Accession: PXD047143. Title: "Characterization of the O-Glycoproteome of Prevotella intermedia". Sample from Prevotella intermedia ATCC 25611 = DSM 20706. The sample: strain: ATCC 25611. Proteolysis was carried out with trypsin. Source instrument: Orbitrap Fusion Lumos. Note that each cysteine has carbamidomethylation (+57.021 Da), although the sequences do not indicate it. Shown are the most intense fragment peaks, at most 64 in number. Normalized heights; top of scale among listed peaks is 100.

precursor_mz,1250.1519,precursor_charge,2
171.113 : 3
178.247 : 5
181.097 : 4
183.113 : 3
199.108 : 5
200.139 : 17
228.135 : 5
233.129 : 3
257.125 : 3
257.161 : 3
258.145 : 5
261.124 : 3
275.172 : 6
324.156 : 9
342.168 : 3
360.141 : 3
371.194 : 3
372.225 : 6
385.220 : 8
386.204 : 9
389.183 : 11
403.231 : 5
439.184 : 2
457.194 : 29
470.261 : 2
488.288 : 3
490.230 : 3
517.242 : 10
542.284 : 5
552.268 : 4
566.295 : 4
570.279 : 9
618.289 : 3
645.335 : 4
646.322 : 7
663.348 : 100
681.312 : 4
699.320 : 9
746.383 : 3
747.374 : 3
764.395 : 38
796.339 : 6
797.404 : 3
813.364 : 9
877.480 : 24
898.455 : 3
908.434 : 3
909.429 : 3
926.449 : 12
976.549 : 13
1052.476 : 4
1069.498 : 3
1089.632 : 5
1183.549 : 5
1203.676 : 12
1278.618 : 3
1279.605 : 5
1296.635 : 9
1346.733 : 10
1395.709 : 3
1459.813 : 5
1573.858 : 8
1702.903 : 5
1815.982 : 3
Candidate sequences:
1. NIPTE(+14.02)DLENLE(+14.02)NLVLTPYQQK	very likely
Modifications: methylation on E5 and methylation on E11 | Calculated mass: 2498.2904 Da | Error: -0.5 ppm | Intensity explained: 88% | Bonds covered: 15 of 20 | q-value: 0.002 | Neutral mass: 2498.289 Da | Residues the ladder does not order: N1-I2, P3-D6, Q20-K21
Interpreted peaks:
171.113 : 3 = internal PT-CO
178.247 : 5 = ?
181.097 : 4 = internal PT-H2O
183.113 : 3 = ?
199.108 : 5 = internal PT
200.139 : 17 = a2
228.135 : 5 = b2
233.129 : 3 = internal PY-CO
257.125 : 3 = internal QQ
257.161 : 3 = y2-H2O
258.145 : 5 = y2-NH3
261.124 : 3 = internal PY
275.172 : 6 = y2
324.156 : 9 = internal PTE(+14.02)-H2O
342.168 : 3 = internal PTE(+14.02)
360.141 : 3 = internal TE(+14.02)D
371.194 : 3 = internal NLE(+14.02)
372.225 : 6 = ?
385.220 : 8 = y3-H2O
386.204 : 9 = y3-NH3
389.183 : 11 = internal PYQ
403.231 : 5 = y3
439.184 : 2 = ?
457.194 : 29 = internal PTE(+14.02)D
470.261 : 2 = internal LENL
488.288 : 3 = ?
490.230 : 3 = internal TPYQ
517.242 : 10 = internal PYQQ
542.284 : 5 = ?
552.268 : 4 = b5-NH3
566.295 : 4 = y4
570.279 : 9 = internal PTE(+14.02)DL
618.289 : 3 = ?
645.335 : 4 = ?
646.322 : 7 = y5-NH3
663.348 : 100 = y5
681.312 : 4 = ?
699.320 : 9 = internal PTE(+14.02)DLE
746.383 : 3 = y6-H2O
747.374 : 3 = y6-NH3
764.395 : 38 = y6
796.339 : 6 = ?
797.404 : 3 = b7
813.364 : 9 = ?
877.480 : 24 = y7
898.455 : 3 = a8
908.434 : 3 = b8-H2O
909.429 : 3 = b8-NH3
926.449 : 12 = b8
976.549 : 13 = y8
1052.476 : 4 = ?
1069.498 : 3 = ?
1089.632 : 5 = y9
1183.549 : 5 = ?
1203.676 : 12 = y10
1278.618 : 3 = b11-H2O
1279.605 : 5 = b11-NH3
1296.635 : 9 = b11
1346.733 : 10 = y11
1395.709 : 3 = ?
1459.813 : 5 = y12
1573.858 : 8 = y13
1702.903 : 5 = y14
1815.982 : 3 = y15